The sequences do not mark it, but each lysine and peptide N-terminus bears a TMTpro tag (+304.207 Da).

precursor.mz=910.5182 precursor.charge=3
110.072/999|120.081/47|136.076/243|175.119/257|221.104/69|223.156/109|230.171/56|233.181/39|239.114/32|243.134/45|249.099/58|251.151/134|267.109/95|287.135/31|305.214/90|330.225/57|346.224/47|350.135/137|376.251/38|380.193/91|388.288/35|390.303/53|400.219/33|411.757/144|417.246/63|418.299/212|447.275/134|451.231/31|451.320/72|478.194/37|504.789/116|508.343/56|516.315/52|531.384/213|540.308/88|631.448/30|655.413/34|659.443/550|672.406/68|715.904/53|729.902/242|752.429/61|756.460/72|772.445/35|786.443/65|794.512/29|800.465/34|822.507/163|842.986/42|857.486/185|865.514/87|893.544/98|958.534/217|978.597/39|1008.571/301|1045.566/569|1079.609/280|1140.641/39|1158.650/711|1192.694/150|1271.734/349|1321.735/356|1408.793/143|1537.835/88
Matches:
#1 LLQYADALEHLLSTGQGVVLER: fairly confident
PTMs: only the fixed ones | Chemical formula: C116[13C]7H202N30[15N]2O37 | Explained intensity: 85% | Backbone bonds with an ion: 19 of 21 | From protein: NADH dehydrogenase [ubiquinone] 1 alpha subcomplex subunit 10, mitochondrial (Ndufa10, Q99LC3) | Species: Mus musculus | Precursor neutral mass: 2728.533 Da | Residues the ladder does not order: G17-V18, L20-E21
Annotation:
| m/z | ion |
|---|---|
| 110.072 | immonium H |
| 136.076 | immonium Y |
| 175.119 | y1 |
| 223.156 | internal HL-CO |
| 239.114 | internal EH-CO |
| 243.134 | internal LE |
| 249.099 | internal EH-H2O |
| 251.151 | internal HL |
| 267.109 | internal EH |
| 287.135 | y2-NH3 |
| 305.214 | cleaved tag |
| 350.135 | internal YAD |
| 380.193 | internal LEH |
| 390.303 | a1 |
| 400.219 | y3-NH3 |
| 417.246 | y3 |
| 418.299 | b1 |
| 451.231 | internal ALEH |
| 478.194 | internal QYAD |
| 516.315 | y4 |
| 531.384 | b2 |
| 631.448 | a3 |
| 659.443 | b3 |
| 672.406 | y6 |
| 729.902 | b10++ |
| 786.443 | b11++ |
| 794.512 | a4 |
| 800.465 | y7 |
| 822.507 | b4 |
| 842.986 | b12++ |
| 857.486 | y8 |
| 893.544 | b5 |
| 958.534 | y9 |
| 1008.571 | b6 |
| 1045.566 | y10 |
| 1079.609 | b7 |
| 1140.641 | y11-H2O |
| 1158.650 | y11 |
| 1192.694 | b8 |
| 1271.734 | y12 |
| 1321.735 | b9 |
| 1408.793 | y13 |
| 1537.835 | y14 |

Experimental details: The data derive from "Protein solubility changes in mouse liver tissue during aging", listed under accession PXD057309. Derived from Mus musculus. Sample details: run type: fraction series; material: liver; fraction: 15. The proteins were cleaved with trypsin. The peptide ions were fragmented by HCD; the mass spectrometer was Orbitrap Exploris 480.